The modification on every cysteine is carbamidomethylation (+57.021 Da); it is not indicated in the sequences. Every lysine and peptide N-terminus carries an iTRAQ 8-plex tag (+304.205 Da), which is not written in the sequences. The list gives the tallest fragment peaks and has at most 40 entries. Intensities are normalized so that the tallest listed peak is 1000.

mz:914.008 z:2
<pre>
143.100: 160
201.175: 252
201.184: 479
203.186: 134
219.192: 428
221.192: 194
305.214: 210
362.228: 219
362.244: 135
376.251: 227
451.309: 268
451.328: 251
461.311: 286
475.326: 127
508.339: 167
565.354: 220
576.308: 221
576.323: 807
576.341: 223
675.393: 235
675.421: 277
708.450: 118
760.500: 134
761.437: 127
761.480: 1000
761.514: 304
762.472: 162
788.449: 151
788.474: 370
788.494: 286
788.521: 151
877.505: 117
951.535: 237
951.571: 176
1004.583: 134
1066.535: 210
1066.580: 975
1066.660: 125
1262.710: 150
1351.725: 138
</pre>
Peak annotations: {"451.309": "y1", "508.339": "y2", "565.354": "y3", "761.480": "y5", "362.228": "b1", "461.311": "b2", "576.323": "b3", "675.393": "b4", "788.474": "b5", "951.535": "b6", "1066.580": "b7", "1262.710": "b9"}
Proposed peptide: GVDVLYDPVGGK
How sure: confident, 99%
PTMs: only the fixed ones; Share of listed intensity explained: 47%; Bonds covered: 10 of 11; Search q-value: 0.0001; Residues the ladder does not order: P8-V9

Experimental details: The origin of the sample is Arachis hypogaea. Recorded for this sample: run type: fraction series; material: shell; extract: high-pH reversed-phase peptide fraction; itraq channels: mixed treatment conditions. Peptides were produced with trypsin as the protease. Acquisition instrument: TripleTOF 5600.